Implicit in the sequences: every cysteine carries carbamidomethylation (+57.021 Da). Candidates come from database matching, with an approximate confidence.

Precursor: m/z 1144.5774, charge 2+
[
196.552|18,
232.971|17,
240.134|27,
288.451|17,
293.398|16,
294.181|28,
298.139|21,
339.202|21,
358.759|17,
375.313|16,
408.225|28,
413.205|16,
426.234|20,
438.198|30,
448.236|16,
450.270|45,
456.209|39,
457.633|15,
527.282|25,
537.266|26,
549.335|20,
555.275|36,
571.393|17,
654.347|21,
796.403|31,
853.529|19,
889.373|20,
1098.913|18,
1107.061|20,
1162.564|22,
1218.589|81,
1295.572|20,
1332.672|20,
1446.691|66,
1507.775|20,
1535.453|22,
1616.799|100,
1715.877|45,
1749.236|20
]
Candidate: ESVGTVVGIDLGTTYSCVGVFK
How sure: probable, 90%
Alternatives: none
Elemental formula: C101H162N24O34S
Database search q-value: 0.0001
Protein: Endoplasmic reticulum chaperone BIP (HSPA5, A0A671V0X6)
Protein positions: 31-52
Protein's organism: Sparus aurata
Order not shown by the fragments: E1-V6, G8-I9, D10-L11, G12-Y15, S16-C17, G19-V20, F21-K22
Interpreted peaks:
| m/z | ion |
|---|---|
| 294.181 | y2+ |
| 298.139 | b3-H2O+ |
| 450.270 | y4+ |
| 456.209 | b5-H2O+ |
| 549.335 | y5+ |
| 555.275 | b6-H2O+ |
| 654.347 | b7-H2O+ |
| 796.403 | y7+ |
| 1218.589 | y11+ |
| 1446.691 | y13+ |
| 1616.799 | y15+ |
| 1715.877 | y16+ |

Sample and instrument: The biological source of the sample is Sparus aurata. Conditions of this sample: material: liver; trial: net handling; time: 45 days. Proteins were digested with trypsin. The peptides were measured on Q Exactive.